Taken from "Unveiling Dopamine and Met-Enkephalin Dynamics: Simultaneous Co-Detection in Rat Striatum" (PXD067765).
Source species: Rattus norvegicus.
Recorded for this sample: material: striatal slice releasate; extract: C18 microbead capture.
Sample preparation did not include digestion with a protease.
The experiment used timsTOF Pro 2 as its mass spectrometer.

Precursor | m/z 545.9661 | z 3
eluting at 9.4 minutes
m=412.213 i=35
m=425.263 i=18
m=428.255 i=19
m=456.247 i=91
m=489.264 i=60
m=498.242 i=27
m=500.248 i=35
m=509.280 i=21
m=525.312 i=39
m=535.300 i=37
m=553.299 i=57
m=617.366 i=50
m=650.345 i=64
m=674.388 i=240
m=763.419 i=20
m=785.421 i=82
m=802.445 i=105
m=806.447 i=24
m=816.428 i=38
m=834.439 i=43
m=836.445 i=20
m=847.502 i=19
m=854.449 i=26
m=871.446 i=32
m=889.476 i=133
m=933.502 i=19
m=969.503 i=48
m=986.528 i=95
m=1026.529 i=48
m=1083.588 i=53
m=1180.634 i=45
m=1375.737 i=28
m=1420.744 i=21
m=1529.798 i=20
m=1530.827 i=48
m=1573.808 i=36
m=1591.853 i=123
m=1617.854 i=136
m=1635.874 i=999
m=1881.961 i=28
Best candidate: TPRTPPPSQGKGRGLS
Assignment confidence: high, 99%
Elemental formula: C69H118N24O22
Calculated monoisotopic mass: 1634.8853 Da
Precursor error: -5.4 ppm
Intensity explained: 74%
Cleavages seen: 8 of 15
From protein: Myelin basic protein (Mbp, P02688)
Position in protein: 119-134
Protein's organism: Rattus norvegicus
Observed mass: 1634.876 Da
Peak assignments: precursor at 1635.87 | y7 at 674.39 | y9 at 889.48 | y8 at 802.45 | y10 at 986.53 | b4 at 456.25 | y8-NH3 at 785.42 | b5 at 553.30 | y11 at 1083.59 | y6 at 617.37 | y10-NH3 at 969.50 | b15 at 1530.83 | y12 at 1180.63 | b8 at 834.44 | a5 at 525.31 | b8-H2O at 816.43 | b5-H2O at 535.30 | a8 at 806.45 | y14-NH3 at 1420.74 | a4 at 428.26